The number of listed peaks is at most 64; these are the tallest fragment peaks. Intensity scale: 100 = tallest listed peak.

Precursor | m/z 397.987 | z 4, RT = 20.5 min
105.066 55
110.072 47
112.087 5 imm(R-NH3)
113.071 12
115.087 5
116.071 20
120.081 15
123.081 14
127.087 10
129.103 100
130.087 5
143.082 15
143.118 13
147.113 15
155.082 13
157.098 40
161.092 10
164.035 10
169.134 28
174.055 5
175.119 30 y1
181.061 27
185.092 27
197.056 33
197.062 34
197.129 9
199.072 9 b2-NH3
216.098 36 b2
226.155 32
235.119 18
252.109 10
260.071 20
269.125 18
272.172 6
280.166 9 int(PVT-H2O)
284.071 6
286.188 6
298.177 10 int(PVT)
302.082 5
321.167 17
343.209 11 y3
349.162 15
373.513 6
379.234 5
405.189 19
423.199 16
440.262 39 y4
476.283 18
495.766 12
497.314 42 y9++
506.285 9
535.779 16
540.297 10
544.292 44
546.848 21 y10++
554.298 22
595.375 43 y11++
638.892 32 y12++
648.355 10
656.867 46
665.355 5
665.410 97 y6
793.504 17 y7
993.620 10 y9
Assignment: SQPSPVTVKPKPPAR, probability 99%
Modifications: none
Matched intensity: 30%
Protein: Tetratricopeptide repeat protein 28 (TTC28, Q96AY4)
Protein positions: 2224-2238
Measured neutral mass: 1587.919 Da
Order not fixed by the main ion series: S1-Q2, T7-V8, P10-K11, P13-A14

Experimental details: The specimen is from Homo sapiens. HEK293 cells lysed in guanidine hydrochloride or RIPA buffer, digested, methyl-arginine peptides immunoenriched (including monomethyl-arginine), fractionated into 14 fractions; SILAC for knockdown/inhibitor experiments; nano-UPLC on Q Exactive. Sample conditions: strain: HEK293; material: cells; fraction: 08. The protease here was trypsin. MS2 fragmentation method: HCD.